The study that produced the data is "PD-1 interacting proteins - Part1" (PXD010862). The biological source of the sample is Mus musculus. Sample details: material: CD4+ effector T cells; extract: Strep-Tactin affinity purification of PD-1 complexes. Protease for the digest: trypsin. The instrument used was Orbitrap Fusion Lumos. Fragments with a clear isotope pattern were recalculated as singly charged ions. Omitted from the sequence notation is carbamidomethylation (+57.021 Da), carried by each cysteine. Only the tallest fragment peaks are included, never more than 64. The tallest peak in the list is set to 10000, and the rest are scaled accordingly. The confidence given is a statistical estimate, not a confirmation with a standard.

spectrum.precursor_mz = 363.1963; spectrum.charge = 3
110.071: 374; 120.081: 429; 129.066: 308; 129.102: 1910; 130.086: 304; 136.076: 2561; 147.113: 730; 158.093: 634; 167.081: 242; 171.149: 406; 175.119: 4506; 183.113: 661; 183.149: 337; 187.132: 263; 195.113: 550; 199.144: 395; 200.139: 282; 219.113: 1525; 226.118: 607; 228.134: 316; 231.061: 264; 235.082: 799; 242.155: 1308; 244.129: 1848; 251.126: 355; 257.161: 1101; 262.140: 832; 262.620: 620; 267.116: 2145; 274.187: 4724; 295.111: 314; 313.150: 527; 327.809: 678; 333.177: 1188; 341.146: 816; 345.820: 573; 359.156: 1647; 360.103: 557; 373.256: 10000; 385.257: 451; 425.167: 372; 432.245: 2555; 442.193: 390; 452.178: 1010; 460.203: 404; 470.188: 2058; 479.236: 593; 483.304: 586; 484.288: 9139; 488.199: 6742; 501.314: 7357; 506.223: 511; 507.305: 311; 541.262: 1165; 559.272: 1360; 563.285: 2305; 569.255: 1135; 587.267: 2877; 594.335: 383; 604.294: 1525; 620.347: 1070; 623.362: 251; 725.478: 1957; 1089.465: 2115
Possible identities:
* KDDEVQVVR	99%
Modified residues: none | Chemical formula: C45H78N14O17 | Error: +0.1 ppm | Share of listed intensity explained: 62% | Backbone bonds with an ion: 7 of 8 | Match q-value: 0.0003 | Order taken from the database: K1-D2
Peaks accounted for: y1-NH3 158.09 | int. VV-CO 171.15 | y1 175.12 | y3++ 187.13 | int. VV 199.14 | int. VQ-CO 200.14 | b2-H2O 226.12 | int. VQ 228.13 | int. DD 231.06 | b2 244.13 | y2-NH3 257.16 | y2 274.19 | b3-H2O 341.15 | b3 359.16 | int. DDE 360.10 | y3 373.26 | a4 460.20 | b4-H2O 470.19 | y4-H2O 483.30 | y4-NH3 484.29 | b4 488.20 | y4 501.31 | a5 559.27 | b5-H2O 569.26 | b5 587.27